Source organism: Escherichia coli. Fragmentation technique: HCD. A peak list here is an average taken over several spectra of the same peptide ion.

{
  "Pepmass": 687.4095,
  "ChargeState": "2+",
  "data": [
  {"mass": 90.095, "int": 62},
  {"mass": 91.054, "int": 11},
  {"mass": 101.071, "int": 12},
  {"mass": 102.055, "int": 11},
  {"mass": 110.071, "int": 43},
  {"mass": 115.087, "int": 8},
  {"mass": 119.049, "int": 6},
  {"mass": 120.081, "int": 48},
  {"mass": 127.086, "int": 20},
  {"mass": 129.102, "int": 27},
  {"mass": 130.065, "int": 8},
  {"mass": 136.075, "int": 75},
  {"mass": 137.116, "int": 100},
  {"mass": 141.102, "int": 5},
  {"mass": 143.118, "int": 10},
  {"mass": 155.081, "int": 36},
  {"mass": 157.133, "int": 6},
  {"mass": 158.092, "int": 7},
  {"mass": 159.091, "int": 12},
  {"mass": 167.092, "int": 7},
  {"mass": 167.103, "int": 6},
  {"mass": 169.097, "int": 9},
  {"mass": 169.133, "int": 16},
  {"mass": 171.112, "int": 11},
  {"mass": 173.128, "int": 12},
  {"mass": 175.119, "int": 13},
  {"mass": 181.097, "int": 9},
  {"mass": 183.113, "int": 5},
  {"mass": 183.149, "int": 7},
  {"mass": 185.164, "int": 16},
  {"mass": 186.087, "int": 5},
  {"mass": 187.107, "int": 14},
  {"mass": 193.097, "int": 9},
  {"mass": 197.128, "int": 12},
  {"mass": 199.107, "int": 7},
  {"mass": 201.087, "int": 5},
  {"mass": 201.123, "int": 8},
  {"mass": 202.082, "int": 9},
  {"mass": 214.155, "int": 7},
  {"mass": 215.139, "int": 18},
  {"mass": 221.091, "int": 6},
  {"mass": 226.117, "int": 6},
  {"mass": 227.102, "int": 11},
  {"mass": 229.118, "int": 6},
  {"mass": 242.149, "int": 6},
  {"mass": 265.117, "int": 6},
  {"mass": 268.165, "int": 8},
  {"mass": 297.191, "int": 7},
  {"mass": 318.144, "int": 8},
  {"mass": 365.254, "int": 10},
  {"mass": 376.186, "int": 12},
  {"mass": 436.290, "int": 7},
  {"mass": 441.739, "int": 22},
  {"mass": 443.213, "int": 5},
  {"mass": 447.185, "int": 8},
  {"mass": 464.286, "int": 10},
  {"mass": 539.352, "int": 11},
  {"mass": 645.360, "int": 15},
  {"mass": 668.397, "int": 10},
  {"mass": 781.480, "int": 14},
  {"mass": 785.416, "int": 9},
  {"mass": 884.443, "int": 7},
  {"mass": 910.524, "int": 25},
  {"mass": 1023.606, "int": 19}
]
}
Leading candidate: DVK[Label:13C(6)15N(2)]IEIEAIAVR[Label:13C(6)15N(4)]
Est. probability: 85%
Also possible: DVK[Label:13C(6)15N(2)]LEIEAIAVR[Label:13C(6)15N(4)] (confidence 5%)
The sequence fits with Ile and with Leu.
Mods: a heavy SILAC label on K3 and a heavy SILAC label on R12 | Monoisotopic mass: 1372.8045 Da | Order not shown by the fragments: D1-K3, A8-R12
Fragment assignments for the leading candidate: imm E (102.055), a2 (187.107), y5 (539.352), y6 (668.397), y7 (781.480), y8 (910.524), y9 (1023.606)